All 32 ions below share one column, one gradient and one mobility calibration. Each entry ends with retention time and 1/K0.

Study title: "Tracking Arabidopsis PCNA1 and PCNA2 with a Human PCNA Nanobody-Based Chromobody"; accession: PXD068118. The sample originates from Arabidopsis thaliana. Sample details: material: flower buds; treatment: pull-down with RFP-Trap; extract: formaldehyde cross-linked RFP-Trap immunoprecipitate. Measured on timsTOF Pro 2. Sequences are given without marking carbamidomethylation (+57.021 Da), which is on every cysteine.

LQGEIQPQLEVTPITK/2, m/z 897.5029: 50.9 min, 1/K0 1.110
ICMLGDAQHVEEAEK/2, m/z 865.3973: 29.3 min, 1/K0 1.151
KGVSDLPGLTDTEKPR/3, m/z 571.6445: 26.7 min, 1/K0 0.882
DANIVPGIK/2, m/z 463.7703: 33.1 min, 1/K0 0.788
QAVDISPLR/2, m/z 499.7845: 32.5 min, 1/K0 0.830
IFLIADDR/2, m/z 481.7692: 46.7 min, 1/K0 0.834
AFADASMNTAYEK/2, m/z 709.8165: 24.8 min, 1/K0 0.963
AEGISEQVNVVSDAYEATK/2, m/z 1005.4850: 47.5 min, 1/K0 1.188
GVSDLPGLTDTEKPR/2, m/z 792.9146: 32.7 min, 1/K0 1.065
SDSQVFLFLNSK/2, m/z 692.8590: 63.7 min, 1/K0 0.963
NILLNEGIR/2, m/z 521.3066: 39.8 min, 1/K0 0.847
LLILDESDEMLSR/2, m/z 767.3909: 65.0 min, 1/K0 1.038
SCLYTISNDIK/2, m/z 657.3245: 38.0 min, 1/K0 0.974
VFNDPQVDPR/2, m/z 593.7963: 22.1 min, 1/K0 0.925
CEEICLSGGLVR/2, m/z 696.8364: 44.5 min, 1/K0 0.969
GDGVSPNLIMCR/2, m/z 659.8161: 40.0 min, 1/K0 0.928
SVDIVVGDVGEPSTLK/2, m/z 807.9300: 50.4 min, 1/K0 1.051
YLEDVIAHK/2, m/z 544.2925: 26.2 min, 1/K0 0.879
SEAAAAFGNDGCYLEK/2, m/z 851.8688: 34.1 min, 1/K0 1.063
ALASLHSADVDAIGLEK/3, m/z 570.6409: 44.5 min, 1/K0 0.864
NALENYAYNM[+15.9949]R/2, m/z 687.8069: 23.1 min, 1/K0 0.968
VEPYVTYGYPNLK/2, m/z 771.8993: 45.5 min, 1/K0 1.020
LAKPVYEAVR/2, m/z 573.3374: 19.2 min, 1/K0 0.941
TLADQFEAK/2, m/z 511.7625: 24.8 min, 1/K0 0.850
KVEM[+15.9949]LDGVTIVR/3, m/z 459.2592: 33.0 min, 1/K0 0.774
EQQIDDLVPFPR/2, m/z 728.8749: 61.4 min, 1/K0 0.987
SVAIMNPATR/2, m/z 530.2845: 25.7 min, 1/K0 0.846
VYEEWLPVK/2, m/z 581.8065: 51.8 min, 1/K0 0.889
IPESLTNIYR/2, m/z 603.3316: 42.1 min, 1/K0 0.922
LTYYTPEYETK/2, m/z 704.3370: 29.3 min, 1/K0 0.983
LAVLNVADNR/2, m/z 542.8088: 36.0 min, 1/K0 0.863
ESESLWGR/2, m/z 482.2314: 26.6 min, 1/K0 0.841